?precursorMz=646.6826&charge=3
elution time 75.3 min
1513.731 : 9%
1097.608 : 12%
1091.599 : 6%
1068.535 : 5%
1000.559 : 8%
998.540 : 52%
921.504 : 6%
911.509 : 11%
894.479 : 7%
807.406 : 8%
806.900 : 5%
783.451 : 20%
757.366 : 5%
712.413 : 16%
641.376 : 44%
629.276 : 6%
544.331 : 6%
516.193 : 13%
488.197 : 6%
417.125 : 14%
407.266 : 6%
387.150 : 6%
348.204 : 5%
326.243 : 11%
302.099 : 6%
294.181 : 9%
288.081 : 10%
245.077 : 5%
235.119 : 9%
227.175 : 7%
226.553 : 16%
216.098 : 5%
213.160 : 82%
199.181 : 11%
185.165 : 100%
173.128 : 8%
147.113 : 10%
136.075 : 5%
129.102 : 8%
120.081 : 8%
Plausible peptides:
1. VLIVDGDEVSQAAPHLFK: 0.50
2. VLIVDGDEVSQAAPHIFK: 0.50
These differ only by I and L, which have the same mass.
Observed mass: 1937.026 Da
Marked peaks (best match): 185.165 is a2, 213.160 is b2, 998.540 is y9, 641.376 is y5, 783.451 is y7, 712.413 is y6, 417.125 is internal-DGDE, 1097.608 is y10, 326.243 is b3, 199.181 is internal-LI-CO, 911.509 is y8, 147.113 is y1, 288.081 is internal-DGD, 235.119 is internal-PH, 294.181 is y2, 1513.731 is y14, 120.081 is F immonium, 129.102 is y1-H2O, 807.406 is y15 2+ iso1, 227.175 is internal-LI, 894.479 is y8-NH3, 407.266 is y3, 387.150 is internal-VDGD, 302.099 is internal-GDE, 216.098 is internal-SQ, 806.900 is y15 2+, 245.077 is internal-DE, 757.366 is y14 2+, 348.204 is internal-PHL

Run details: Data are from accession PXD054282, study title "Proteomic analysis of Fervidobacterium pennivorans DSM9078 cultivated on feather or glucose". The sample is from Fervidobacterium pennivorans DSM 9078. Conditions of this sample: strain: DSM 9078; genome: CP003260. enzyme=trypsin. Acquisition instrument: Orbitrap Exploris 480.